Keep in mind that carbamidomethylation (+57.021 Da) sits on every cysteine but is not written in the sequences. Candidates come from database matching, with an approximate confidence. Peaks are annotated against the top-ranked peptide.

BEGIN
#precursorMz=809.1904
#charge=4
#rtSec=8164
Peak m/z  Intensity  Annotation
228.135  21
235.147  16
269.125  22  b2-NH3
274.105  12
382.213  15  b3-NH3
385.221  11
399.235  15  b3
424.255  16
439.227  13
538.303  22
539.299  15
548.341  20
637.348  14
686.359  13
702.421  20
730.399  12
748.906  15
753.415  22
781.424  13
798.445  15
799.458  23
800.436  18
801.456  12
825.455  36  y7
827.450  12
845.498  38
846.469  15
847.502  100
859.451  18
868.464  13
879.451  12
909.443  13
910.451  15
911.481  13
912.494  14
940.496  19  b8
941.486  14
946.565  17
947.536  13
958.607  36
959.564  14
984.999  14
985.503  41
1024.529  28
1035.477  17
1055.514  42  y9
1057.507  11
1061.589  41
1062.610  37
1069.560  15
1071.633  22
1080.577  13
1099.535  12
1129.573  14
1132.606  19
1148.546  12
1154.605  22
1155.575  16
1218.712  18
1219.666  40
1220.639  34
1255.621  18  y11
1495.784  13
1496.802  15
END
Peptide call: K[+43.0058]NIILEEGKEILVGDVGQTVDDPYATFVK, 40%; alternatively something else, 60%

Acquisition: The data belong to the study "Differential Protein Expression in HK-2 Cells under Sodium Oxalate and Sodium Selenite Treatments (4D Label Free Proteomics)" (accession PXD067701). The analysed material came from Homo sapiens. Experimental condition: strain: HK-2; material: cells. The peptides result from digestion with trypsin. Spectra were recorded on Q Exactive using HCD fragmentation.